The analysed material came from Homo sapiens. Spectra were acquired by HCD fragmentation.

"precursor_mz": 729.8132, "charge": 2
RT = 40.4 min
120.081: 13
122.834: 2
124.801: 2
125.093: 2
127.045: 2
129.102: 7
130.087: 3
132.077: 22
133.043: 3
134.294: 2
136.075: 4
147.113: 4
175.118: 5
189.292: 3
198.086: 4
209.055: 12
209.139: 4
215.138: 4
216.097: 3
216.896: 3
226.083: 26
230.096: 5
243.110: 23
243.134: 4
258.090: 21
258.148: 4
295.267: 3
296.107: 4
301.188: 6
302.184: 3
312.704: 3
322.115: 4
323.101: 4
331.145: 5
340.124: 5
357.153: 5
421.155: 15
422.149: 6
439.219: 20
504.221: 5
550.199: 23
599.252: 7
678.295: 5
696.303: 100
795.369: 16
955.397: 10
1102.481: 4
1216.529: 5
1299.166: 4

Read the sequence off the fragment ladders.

Charge 2+ and m/z 729.8132 put the neutral mass of the precursor at 1457.612 Da.

y-ion ladder, read starting at the C-terminus, from H2O plus a proton (19.018):
y1 147.113: +128.095 = K
y3 439.219: +292.106 = possibly E + Y
y4 599.252: +160.033 = C(+57.02)
y5 696.303: +97.051 = P
y6 795.369: +99.066 = V
y7 955.397: +160.028 = C(+57.02)
y8 1102.481: +147.084 = F
y9 1216.529: +114.048 = N
From the last y ion up to MH+: 242.09 = possibly N + Q

b-ion ladder, read starting at the N-terminus, from a single proton (1.007):
b2 243.110: +242.103 = possibly N + Q
b3 357.153: +114.043 = N
b4 504.221: +147.068 = F

From these steps alone: (242.103 Da)NFC(+57.02)VPC(+57.02)(292.106 Da)K.

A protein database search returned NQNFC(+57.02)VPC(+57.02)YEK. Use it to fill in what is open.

The gap of 242.103 is NQ, calculated 242.102.
The gap of 292.106 is YE, calculated 292.106.
Calculated mass 1457.607 Da; observed 1457.612 Da.

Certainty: high, 99%
Fragment ions:
147.11	y1
439.22	y3
599.25	y4
696.30	y5
795.37	y6
955.40	y7
1102.48	y8
1216.53	y9
243.11	b2
357.15	b3
504.22	b4
129.10	y1-H2O
130.09	y1-NH3
258.15	y2-H2O
678.30	y5-H2O
226.08	b2-NH3
340.12	b3-NH3
230.10	internal-PC(+57.02)-CO
258.09	internal-PC(+57.02)
421.16	internal-PC(+57.02)Y
422.15	internal-NFC(+57.02)
550.20	internal-PC(+57.02)YE
120.08	Imm-F
133.04	Imm-C(cam)
136.08	Imm-Y